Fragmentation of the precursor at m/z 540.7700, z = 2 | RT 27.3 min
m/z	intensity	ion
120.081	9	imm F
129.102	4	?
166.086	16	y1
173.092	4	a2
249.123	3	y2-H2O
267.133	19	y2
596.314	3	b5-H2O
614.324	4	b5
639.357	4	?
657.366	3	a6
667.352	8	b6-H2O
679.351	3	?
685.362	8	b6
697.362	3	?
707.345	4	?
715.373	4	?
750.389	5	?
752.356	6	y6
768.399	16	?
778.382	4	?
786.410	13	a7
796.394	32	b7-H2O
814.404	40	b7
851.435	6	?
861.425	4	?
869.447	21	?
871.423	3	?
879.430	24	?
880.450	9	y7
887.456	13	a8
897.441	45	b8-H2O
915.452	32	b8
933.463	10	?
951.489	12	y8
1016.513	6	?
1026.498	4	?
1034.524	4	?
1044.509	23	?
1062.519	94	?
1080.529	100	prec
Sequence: EAKREAETF, near certain
Calculated mass: 1079.5247 Da
Error: +0.7 ppm
Backbone bonds with an ion: 7 of 8
Precursor neutral mass: 1079.525 Da
Residues whose order the peaks leave open: R4-E5

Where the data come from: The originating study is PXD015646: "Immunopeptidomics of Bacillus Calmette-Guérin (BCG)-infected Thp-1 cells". Sample conditions: organism: Homo sapiens infected with Mycobacterium bovis BCG; strain: THP-1; material: macrophage-like cells (PMA-differentiated); treatment: infection with BCG-GFP; extract: HLA class I-bound peptides (W6/32 immunoprecipitation); fraction: pooled odd HPLC fractions. These peptides were analyzed without prior protease digestion. Source instrument: Orbitrap Fusion Lumos.